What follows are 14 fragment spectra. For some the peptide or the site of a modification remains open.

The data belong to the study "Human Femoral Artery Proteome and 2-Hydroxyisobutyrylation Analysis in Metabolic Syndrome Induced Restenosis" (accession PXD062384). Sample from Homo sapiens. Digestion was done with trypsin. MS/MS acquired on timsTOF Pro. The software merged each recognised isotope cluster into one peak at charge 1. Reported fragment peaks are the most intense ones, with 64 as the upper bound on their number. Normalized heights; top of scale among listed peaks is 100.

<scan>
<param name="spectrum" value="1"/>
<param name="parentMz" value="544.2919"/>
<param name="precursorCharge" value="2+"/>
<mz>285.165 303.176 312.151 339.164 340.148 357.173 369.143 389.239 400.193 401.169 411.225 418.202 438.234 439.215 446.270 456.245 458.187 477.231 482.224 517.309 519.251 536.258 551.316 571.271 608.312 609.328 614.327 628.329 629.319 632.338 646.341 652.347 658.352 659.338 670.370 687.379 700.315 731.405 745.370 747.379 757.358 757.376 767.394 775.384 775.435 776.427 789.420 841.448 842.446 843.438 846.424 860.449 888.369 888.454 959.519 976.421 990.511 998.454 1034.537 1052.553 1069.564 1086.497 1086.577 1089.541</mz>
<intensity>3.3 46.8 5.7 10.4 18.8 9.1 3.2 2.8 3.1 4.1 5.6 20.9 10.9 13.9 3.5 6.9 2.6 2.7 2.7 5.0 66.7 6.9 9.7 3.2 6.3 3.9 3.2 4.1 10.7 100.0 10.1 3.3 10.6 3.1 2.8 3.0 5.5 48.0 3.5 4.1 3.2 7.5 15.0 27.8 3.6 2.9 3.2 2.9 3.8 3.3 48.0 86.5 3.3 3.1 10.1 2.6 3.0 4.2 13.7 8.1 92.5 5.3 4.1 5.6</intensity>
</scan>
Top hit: QVEVLTN(+0.98)QR (98%)
Fragment ions: y2-H2O 285.165, y2 303.176, b3-H2O 339.164, b3-NH3 340.148, b3 357.173, y3-H2O 400.193, y3 418.202, b4-H2O 438.234, b4-NH3 439.215, b4 456.245, y4 519.251, b5-H2O 551.316, y5-H2O 614.327, y5 632.338, b6 670.370, y6 731.405, b7-H2O 767.394, y7-H2O 842.446, y7 860.449, y8 959.519

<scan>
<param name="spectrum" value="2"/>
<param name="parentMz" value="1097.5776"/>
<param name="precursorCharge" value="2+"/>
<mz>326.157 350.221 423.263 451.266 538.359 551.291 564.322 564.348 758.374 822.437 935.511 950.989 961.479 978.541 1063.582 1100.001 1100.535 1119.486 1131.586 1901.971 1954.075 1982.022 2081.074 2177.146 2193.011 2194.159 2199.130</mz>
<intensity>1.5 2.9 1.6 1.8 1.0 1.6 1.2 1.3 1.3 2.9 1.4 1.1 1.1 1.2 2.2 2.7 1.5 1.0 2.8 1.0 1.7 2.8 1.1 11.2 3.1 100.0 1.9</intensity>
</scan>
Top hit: IVHTIEEIQGLTTAHEQFK (90%)
Fragment ions: b3 350.221, b4 451.266, y4 551.291, b5 564.348, b7 822.437, b8 935.511, b17++ 950.989, y8 961.479, b9 1063.582, y10 1131.586, y17 1982.022, y18 2081.074, prec 2194.159

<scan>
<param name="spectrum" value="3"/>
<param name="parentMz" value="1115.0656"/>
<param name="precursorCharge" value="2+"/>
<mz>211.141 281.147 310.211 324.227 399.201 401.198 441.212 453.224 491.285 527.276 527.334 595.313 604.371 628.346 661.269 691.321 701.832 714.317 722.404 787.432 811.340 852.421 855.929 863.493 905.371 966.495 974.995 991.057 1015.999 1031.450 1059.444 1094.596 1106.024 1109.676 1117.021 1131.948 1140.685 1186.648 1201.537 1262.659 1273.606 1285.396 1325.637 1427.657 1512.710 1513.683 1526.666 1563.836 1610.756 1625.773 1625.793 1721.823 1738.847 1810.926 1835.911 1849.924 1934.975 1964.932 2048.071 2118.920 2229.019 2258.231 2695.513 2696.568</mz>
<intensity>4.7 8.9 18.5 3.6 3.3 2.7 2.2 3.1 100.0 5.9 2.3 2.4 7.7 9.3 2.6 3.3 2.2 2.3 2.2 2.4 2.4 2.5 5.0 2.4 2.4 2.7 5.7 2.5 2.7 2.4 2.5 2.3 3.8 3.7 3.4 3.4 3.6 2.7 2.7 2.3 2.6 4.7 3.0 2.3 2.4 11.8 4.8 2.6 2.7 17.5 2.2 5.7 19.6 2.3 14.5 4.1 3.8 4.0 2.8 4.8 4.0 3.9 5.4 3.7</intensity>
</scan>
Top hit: VVSMDENFHPLNELIPLVY (90%)
Fragment ions: y2 281.147, int. PLV 310.211, int. LIP 324.227, b4-H2O 399.201, y4 491.285, y5 604.371, b8-NH3 905.371, b17-NH3++ 966.495, b17++ 974.995, y17++ 1015.999, b9 1059.444, b14 1625.773, b15-NH3 1721.823, b15 1738.847, b16 1835.911, b18 2048.071

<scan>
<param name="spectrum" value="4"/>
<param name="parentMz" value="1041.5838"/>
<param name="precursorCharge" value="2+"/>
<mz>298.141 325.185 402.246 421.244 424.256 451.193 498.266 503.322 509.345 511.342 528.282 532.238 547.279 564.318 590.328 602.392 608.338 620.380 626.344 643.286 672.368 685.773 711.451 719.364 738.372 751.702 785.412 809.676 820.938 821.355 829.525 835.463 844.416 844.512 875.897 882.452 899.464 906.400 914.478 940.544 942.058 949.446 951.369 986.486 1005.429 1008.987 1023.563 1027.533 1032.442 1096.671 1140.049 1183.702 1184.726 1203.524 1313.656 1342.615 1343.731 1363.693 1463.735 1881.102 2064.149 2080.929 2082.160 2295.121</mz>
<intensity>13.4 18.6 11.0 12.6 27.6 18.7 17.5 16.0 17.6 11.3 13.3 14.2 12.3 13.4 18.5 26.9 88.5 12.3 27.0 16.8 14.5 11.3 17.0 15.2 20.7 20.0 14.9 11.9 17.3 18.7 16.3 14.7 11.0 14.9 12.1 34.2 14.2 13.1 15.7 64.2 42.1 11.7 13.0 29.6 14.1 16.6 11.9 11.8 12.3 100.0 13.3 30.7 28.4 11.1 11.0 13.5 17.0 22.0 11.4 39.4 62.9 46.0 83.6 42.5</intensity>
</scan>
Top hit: TTPLNVLC(+57.02)SPGIQVVSVGIK (90%)
Fragment ions: int. PLN 325.185, int. PLNV 424.256, y5 503.322, y6 602.392, b6-H2O 608.338, b6 626.344, y13++ 672.368, y8 829.525, y16++ 835.463, b8-NH3 882.452, b8 899.464, y18++ 940.544, b9 986.486, y11 1096.671, y12 1183.702, y13 1343.731, b13-H2O 1363.693, b14-NH3 1463.735, prec 2082.160

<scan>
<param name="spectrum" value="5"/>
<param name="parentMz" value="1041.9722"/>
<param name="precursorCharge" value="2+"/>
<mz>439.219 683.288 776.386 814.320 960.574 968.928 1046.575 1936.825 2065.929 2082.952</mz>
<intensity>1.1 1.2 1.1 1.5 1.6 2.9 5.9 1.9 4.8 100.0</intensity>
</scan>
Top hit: VLAVNQENEHLMEDYEK with a sodium ion in place of a proton (+21.982 Da) (unlocalised) (40%)
Fragment ions: y3 439.219, y5 683.288, b7 776.386, y6 814.320, b16++ 968.928, b16 1936.825

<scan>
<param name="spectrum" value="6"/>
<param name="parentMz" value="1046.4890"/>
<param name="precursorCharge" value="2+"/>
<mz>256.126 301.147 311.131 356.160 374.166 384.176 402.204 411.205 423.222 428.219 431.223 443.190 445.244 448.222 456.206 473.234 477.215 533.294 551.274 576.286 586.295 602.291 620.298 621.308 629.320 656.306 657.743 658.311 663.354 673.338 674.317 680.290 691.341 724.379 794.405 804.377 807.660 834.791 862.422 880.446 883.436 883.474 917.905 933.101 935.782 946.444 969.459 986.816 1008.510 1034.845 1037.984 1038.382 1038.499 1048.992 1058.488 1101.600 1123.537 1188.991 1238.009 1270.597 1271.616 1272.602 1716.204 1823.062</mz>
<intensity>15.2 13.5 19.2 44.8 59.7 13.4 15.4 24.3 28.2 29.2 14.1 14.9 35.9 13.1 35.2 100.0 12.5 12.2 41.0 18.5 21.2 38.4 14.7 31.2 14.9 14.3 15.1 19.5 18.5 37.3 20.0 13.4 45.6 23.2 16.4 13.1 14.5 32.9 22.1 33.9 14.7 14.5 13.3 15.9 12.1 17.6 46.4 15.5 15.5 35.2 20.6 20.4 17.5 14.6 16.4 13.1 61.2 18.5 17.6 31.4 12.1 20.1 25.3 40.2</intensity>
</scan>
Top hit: ATSNVFAMFDQSQ(+0.98)IQEFK (85%)
Fragment ions: b4-H2O 356.160, b4 374.166, y3 423.222, a5 445.244, int. SNVF 448.222, b5-NH3 456.206, b5 473.234, y4 551.274, b6-H2O 602.291, b6 620.298, b7-H2O 673.338, b7-NH3 674.317, b7 691.341, b8-H2O 804.377, y7-H2O 862.422, y7 880.446, b9 969.459, y8 1008.510, prec-NH3++ 1037.984, y9 1123.537, y10 1270.597

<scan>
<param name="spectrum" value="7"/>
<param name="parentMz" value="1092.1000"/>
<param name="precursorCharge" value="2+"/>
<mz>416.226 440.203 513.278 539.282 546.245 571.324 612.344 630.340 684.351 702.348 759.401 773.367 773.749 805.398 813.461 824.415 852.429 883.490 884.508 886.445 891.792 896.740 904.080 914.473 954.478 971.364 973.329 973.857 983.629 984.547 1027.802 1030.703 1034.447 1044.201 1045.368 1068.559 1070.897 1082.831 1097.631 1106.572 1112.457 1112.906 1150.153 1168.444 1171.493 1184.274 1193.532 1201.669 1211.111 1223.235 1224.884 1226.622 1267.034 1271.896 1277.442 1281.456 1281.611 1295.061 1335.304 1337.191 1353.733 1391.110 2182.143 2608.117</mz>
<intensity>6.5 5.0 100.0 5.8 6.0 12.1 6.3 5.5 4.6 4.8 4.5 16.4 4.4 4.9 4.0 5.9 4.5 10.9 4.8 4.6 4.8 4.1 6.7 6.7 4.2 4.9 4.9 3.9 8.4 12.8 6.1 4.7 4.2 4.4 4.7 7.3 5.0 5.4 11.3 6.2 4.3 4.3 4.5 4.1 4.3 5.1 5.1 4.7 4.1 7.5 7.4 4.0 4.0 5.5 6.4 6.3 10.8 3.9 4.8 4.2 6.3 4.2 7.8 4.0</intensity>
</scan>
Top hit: INISETDLSLLTATVVPPSGR (90%)
Fragment ions: y4 416.226, y5 513.278, b5-H2O 539.282, y6 612.344, b7 773.367, b8 886.445, y10 984.547, b10-H2O 1068.559, y11 1097.631, b13-H2O 1353.733

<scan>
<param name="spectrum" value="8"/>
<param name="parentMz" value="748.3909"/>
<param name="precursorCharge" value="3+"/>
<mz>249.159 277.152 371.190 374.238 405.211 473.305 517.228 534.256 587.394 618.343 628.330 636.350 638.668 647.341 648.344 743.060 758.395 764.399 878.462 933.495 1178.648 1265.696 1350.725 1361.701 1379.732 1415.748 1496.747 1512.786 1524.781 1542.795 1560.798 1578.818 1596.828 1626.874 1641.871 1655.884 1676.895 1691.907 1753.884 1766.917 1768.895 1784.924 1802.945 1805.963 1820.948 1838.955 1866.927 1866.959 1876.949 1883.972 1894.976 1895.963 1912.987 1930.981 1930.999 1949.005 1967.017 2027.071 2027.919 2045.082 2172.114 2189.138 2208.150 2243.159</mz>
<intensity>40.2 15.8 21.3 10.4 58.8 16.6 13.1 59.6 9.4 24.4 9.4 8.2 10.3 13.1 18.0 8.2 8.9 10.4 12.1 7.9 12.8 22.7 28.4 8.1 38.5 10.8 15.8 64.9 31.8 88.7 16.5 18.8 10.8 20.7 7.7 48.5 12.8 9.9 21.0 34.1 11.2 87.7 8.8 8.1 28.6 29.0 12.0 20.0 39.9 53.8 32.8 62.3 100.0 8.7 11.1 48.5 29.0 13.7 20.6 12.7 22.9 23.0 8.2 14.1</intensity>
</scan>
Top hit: YLQEIYNSNNQK(+162.05)IVNLK (35%)
Fragment ions: a2 249.159, b2 277.152, int. LQE 371.190, y3 374.238, b3 405.211, y4 473.305, b4-NH3 517.228, b4 534.256, b5 647.341, y11-H2O 1415.748, y12-H2O 1578.818, y12 1596.828, y13-H2O 1691.907, y14-H2O 1820.948, y14 1838.955, y15-H2O 1949.005, y15 1967.017, prec 2243.159

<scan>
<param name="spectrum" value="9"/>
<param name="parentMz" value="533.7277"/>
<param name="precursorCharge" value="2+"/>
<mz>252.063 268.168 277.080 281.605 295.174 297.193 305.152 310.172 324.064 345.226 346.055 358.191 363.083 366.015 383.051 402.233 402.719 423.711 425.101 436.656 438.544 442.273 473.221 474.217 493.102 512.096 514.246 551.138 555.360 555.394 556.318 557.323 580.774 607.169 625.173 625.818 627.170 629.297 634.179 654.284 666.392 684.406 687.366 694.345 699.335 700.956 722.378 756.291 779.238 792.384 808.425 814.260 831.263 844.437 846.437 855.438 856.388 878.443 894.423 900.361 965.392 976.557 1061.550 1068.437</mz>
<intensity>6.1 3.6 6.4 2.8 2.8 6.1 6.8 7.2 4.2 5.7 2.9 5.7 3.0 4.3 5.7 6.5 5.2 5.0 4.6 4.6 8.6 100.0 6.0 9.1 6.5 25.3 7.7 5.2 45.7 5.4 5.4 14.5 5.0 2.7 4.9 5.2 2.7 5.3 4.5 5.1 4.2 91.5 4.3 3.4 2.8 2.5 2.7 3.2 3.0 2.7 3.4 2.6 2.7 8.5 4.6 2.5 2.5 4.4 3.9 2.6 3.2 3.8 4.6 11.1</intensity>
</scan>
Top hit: C(+119.00)C(+57.02)ELPGLR (90%)
Fragment ions: y3 345.226, b2 383.051, y4 442.273, b3 512.096, y5 555.360, b4-H2O 607.169, b4 625.173, y6-H2O 666.392, y6 684.406, b6 779.238, y7 844.437

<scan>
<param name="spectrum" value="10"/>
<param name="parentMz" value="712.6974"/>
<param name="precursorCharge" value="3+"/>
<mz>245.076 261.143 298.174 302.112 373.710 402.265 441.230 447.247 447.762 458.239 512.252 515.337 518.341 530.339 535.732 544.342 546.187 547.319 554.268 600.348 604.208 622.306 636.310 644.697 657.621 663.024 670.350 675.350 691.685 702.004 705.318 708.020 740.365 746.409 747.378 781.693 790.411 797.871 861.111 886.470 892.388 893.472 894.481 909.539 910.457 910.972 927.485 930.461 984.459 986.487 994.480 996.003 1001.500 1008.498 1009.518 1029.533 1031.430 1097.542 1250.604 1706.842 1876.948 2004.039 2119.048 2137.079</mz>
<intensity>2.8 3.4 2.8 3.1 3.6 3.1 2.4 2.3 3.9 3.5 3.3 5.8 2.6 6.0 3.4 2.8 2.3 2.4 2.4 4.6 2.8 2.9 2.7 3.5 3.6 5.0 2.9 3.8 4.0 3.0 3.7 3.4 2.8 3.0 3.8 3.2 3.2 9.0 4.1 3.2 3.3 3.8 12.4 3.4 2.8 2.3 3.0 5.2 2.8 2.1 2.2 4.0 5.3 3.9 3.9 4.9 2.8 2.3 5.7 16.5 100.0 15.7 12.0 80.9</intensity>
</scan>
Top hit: MKGLIDEVNQDFTN(+0.98)RINK (95%)
Fragment ions: y6++ 373.710, y7++ 447.247, y4 530.339, b11++ 622.306, y11++ 675.350, y6 746.409, b8 886.470, y7 893.472, y15++ 910.457, y16-NH3++ 930.461, b17-H2O++ 986.487, y8 1008.498, y10 1250.604, y14 1706.842, y16 1876.948

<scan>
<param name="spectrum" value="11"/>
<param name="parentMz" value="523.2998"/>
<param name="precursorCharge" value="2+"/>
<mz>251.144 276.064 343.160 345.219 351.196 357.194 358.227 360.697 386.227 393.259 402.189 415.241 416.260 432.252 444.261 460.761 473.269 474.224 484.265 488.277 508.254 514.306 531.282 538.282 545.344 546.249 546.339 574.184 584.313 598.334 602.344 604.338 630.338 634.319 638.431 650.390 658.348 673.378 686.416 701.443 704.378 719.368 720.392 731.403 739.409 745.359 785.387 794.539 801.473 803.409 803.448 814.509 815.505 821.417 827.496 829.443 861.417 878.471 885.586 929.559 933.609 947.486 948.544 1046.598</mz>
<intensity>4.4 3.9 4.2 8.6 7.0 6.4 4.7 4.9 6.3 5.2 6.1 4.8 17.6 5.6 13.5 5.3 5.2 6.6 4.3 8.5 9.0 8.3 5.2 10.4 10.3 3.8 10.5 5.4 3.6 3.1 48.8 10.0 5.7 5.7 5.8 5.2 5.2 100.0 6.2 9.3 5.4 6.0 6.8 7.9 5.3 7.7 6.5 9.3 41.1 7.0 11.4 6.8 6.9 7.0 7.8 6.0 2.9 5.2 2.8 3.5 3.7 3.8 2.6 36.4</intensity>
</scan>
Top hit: (+26.02)-AFKAWAVAR (80%)
Fragment ions: y3 345.219, b6++ 351.196, int. WAV 357.194, y4 416.260, b4 444.261, y5 602.344, b5 630.338, y6 673.378, y7 801.473, y8 948.544

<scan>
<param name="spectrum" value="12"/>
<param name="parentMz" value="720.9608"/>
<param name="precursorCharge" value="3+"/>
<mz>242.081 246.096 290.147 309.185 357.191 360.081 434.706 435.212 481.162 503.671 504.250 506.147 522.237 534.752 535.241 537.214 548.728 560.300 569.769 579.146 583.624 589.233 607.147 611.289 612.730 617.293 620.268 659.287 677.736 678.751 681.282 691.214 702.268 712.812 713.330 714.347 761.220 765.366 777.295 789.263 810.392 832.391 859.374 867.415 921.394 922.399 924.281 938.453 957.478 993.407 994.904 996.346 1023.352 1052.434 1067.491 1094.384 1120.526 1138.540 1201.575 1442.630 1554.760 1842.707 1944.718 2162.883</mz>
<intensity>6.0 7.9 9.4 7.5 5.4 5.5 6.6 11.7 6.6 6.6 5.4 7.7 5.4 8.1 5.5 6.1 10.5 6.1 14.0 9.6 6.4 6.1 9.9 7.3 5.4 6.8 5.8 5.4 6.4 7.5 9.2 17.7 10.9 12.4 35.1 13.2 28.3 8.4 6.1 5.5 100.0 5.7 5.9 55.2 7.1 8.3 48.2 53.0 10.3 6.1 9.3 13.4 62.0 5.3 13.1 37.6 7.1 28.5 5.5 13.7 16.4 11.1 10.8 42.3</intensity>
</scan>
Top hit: C(+119.00)HC(+57.02)SPGYVAEAGPPHC(+57.02)TAK (85%)
Fragment ions: b2 360.081, y11++ 569.769, a4 579.146, b4 607.147, int. PGYVAE 617.293, y6 713.330, b6 761.220, y7 810.392, y8 867.415, b7 924.281, y9 938.453, b8 1023.352, y10 1067.491, b9 1094.384, y11-H2O 1120.526, y11 1138.540, y15 1554.760, b16 1842.707

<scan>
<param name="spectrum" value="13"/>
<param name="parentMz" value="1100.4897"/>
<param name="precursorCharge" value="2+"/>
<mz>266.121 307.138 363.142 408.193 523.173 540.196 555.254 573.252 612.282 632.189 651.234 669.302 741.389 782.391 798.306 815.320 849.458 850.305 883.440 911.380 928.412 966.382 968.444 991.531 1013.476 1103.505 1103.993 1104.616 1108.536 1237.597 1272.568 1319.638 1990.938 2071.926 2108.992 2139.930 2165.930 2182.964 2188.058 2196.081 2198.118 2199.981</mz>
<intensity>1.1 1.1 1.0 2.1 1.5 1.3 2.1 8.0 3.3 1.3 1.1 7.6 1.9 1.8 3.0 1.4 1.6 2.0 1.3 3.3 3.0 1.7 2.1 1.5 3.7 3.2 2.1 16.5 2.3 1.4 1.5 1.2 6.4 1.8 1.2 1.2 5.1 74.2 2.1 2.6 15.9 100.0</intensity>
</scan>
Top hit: no reliable match

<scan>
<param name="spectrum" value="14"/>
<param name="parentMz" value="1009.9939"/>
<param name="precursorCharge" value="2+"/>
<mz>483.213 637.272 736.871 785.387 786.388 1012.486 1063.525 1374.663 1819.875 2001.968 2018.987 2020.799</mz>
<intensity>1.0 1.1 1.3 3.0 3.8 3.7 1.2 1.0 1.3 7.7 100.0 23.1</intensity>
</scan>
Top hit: SIYSPHTGIQEYQDGVPK (50%)
Fragment ions: b7 786.388, y9 1063.525, prec 2018.987